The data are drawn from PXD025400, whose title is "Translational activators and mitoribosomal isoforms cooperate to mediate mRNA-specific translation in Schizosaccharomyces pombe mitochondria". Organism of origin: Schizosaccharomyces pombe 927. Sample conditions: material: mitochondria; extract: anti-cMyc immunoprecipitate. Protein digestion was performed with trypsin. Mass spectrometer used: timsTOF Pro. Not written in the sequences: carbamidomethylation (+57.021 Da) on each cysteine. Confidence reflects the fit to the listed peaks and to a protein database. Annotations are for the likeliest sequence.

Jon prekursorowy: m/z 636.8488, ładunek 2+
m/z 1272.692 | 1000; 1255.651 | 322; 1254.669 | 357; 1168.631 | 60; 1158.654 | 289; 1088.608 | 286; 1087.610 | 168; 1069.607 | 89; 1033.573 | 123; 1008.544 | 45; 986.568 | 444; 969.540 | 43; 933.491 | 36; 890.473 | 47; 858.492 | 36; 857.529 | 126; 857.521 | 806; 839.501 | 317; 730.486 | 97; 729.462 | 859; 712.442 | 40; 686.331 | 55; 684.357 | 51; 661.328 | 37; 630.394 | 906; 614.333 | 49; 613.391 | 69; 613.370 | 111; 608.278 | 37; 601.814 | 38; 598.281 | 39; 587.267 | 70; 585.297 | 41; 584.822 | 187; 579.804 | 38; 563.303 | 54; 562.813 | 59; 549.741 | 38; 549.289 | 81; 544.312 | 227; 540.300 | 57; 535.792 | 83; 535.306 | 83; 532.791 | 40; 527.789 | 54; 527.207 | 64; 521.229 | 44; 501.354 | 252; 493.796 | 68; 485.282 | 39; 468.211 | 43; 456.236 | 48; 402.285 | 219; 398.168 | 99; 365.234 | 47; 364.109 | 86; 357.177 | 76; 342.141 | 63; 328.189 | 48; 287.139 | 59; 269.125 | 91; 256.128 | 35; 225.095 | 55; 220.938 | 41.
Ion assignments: 402.285 -> y3 | 501.354 -> y4 | 630.394 -> y5 | 729.462 -> y6 | 365.234 -> y6++ | 857.521 -> y7 | 986.568 -> y8 | 493.796 -> y8++ | 1087.610 -> y9 | 544.312 -> y9++ | 1158.654 -> y10 | 287.139 -> b3 | 613.370 -> y5-NH3 | 712.442 -> y6-NH3 | 839.501 -> y7-H2O | 969.540 -> y8-NH3 | 485.282 -> y8-NH3++ | 1069.607 -> y9-H2O | 535.306 -> y9-H2O++ | 535.792 -> y9-NH3++ | 269.125 -> b3-H2O | 398.168 -> b4-H2O | 527.207 -> b5-NH3 | 1272.692 -> p | 328.189 -> int VEV | 357.177 -> int EQV
What it could be:
1. NATEQVEVVKR	99%
Modified residues: none; Molecular formula: C53H93N17O19; Monoisotopic mass: 1271.6834 Da; Intensity explained: 68%; Bond coverage: 8 of 10; From protein: Protein lsd90 (lsd90, A9ZLL8); Organism: Schizosaccharomyces pombe; Order not shown by the fragments: V9-R11